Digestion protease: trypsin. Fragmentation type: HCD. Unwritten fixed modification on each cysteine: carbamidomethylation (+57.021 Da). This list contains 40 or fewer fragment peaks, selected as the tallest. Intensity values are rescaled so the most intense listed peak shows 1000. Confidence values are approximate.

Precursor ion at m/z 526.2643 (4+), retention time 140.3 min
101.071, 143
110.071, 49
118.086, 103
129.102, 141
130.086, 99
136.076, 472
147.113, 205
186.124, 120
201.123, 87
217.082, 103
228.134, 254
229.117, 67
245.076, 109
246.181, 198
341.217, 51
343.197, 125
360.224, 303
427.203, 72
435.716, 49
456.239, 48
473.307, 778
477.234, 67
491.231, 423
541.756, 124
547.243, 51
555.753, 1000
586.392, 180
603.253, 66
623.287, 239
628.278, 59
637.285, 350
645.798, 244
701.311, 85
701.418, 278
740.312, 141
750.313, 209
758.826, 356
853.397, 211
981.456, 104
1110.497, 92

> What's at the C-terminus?
K (lysine).

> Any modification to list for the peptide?
No, none.

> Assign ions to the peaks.
y1 +K at 147.113; y2 +V at 246.181; y3 +N at 360.224; y4 +L at 473.307; y5 +L at 586.392; y6 +D at 701.418; b2 +DE at 245.076; b5 +MAR at 603.253; b6 +H at 740.312; b7 +L at 853.397; b7++ at 427.203; b8 +Q at 981.456; b8++ at 491.231; b9 +E at 1110.497; b9++ at 555.753; b10++ +Y at 637.285; b11++ +Q at 701.311; b12++ +D at 758.826; y1-H2O at 129.102; y1-NH3 at 130.086; y3-NH3 at 343.197; b9-NH3++ at 547.243; b10-H2O++ at 628.278; b12-NH3++ at 750.313; a2 at 217.082; DL-CO internal at 201.123; LN internal at 228.134; DL internal at 229.117; LLN internal at 341.217; imm. Q at 101.071; imm. H at 110.071; imm. Y at 136.076

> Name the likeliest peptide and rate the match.
DEMARHLQEYQDLLNVK 99%

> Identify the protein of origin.
Glial fibrillary acidic protein (GFAP, P14136), residues 340 to 356.

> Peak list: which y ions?
y1, y2, y3, y4, y5 and y6.

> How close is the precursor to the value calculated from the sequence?
The calculated m/z comes out at 526.2638, for an error of +0.9 ppm.